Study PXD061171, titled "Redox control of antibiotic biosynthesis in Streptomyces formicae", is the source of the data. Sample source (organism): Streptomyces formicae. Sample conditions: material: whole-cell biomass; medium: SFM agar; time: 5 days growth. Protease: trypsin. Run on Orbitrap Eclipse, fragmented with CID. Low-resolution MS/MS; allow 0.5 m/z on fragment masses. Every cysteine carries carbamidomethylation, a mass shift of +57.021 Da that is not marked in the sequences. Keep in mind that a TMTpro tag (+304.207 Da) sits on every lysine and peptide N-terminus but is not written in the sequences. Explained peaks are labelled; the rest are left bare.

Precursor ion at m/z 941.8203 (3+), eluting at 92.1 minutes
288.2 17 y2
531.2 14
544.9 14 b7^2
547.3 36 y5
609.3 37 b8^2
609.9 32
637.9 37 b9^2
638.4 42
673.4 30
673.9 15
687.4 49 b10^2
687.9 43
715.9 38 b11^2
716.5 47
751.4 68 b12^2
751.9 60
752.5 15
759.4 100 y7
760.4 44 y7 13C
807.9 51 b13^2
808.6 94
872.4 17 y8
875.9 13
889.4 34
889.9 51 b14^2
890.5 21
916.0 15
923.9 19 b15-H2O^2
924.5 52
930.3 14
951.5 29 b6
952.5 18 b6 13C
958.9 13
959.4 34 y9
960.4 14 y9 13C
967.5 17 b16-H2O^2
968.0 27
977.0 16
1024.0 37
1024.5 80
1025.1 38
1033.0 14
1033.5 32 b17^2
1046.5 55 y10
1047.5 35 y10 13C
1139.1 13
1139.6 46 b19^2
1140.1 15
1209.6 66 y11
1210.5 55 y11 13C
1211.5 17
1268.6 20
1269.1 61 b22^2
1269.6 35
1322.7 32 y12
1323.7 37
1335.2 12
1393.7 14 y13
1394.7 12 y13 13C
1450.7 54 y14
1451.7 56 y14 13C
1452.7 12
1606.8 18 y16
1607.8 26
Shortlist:
  IAFLSDHEGVGALYSSLPDGSDLR (99%)
Mods: only the fixed ones | Calculated mass: 2822.4411 Da | Mass error: -0.7 ppm | Backbone bonds with an ion: 14 of 23 | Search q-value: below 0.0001 | Protein: Tricorn protease homolog (KY5_2665c, A0A291Q885) | Protein positions: 208-231 | Species: Streptomyces formicae